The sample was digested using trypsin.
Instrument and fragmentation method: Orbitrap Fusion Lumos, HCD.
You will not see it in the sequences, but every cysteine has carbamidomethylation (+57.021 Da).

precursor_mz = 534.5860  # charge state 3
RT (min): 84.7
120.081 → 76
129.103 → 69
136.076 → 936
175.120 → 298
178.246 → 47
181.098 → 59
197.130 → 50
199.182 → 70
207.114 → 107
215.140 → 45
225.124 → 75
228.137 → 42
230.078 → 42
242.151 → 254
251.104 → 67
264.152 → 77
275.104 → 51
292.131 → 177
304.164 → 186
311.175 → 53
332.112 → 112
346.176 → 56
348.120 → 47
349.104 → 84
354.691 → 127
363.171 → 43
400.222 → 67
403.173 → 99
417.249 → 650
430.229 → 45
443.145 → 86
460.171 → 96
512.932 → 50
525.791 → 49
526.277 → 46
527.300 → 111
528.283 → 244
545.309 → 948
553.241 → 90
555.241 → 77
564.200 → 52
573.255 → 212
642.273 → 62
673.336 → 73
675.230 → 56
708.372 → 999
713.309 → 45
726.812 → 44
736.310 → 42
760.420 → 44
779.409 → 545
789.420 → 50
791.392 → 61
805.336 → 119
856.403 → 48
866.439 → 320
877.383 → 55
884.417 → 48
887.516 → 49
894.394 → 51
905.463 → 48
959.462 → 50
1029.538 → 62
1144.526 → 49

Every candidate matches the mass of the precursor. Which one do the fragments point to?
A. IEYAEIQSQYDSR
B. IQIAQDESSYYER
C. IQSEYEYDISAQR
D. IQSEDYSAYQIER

It is D, IQSEDYSAYQIER. The b and y ion matches total 1 for A, 3 for B, 3 for C and 12 for D.

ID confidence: firm
Assigned peaks: 136.076 (imm(Y)) | 175.120 (y1) | 225.124 (b2-NH3) | 242.151 (b2) | 251.104 (internal-YS) | 264.152 (y4-H2O++) | 292.131 (internal-YQ) | 304.164 (y2) | 311.175 (b3-H2O) | 332.112 (internal-SED) | 346.176 (y5-NH3++) | 354.691 (y5++) | 363.171 (internal-AYQ) | 400.222 (y3-NH3) | 417.249 (y3) | 460.171 (internal-QSED) | 527.300 (y4-H2O) | 528.283 (y4-NH3) | 545.309 (y4) | 555.241 (b5-H2O) | 573.255 (b5) | 708.372 (y5) | 779.409 (y6) | 805.336 (b7-H2O) | 866.439 (y7) | 894.394 (b8) | 1144.526 (y9)